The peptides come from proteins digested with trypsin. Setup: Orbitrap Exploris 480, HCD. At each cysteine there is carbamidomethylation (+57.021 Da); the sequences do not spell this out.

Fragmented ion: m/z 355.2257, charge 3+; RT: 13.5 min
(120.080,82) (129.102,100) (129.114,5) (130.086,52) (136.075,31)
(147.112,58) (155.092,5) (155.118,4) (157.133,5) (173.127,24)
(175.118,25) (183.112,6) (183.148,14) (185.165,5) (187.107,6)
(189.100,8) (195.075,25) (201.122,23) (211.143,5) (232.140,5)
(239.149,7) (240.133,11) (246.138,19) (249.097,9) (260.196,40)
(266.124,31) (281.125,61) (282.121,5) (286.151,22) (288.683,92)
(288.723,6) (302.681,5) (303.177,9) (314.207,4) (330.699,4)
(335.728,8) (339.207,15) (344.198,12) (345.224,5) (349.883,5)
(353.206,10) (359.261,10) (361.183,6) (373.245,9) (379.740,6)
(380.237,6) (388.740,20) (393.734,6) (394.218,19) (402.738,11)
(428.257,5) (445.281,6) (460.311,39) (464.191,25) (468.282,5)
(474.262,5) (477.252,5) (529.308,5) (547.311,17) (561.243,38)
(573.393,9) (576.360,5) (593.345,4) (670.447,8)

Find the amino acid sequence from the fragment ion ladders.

Precursor m/z 355.2257, charge 3+, neutral mass 1062.655 Da.

y series read C-terminus first; origin at water plus a proton (19.018):
y1 147.112: +128.094 = K
y2 260.196: +113.084 = L/I
y3 359.261: +99.065 = V
y4 460.311: +101.050 = T
y5 573.393: +113.082 = L/I
y6 670.447: +97.054 = P
Final y -> MH+: 393.22 = an unassigned stretch

With a proton (1.007) as the starting point, the b ladder from the N-terminus reads:
b2 266.124: +265.117 = a mass that would fit H + Q
b3 394.218: +128.094 = K

Partial sequence: [265.117]KPLTVLK. Leu and Ile weigh the same, so both are written L.

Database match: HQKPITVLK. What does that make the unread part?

HQ accounts for the 265.117 gap (calc. 265.117).
Calculated mass 1062.655 Da; observed 1062.655 Da.

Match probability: 0.99
Annotation: [(147.112, "y(1)"), (260.196, "y(2)"), (359.261, "y(3)"), (460.311, "y(4)"), (573.393, "y(5)"), (670.447, "y(6)"), (335.728, "y(6)++"), (266.124, "b(2)"), (394.218, "b(3)"), (246.138, "b(4)++"), (302.681, "b(5)++"), (353.206, "b(6)++"), (402.738, "b(7)++"), (129.102, "y(1)-H2O"), (130.086, "y(1)-NH3"), (249.097, "b(2)-NH3"), (189.100, "b(3)-NH3++"), (344.198, "b(6)-H2O++"), (393.734, "b(7)-H2O++"), (314.207, "int ITV")]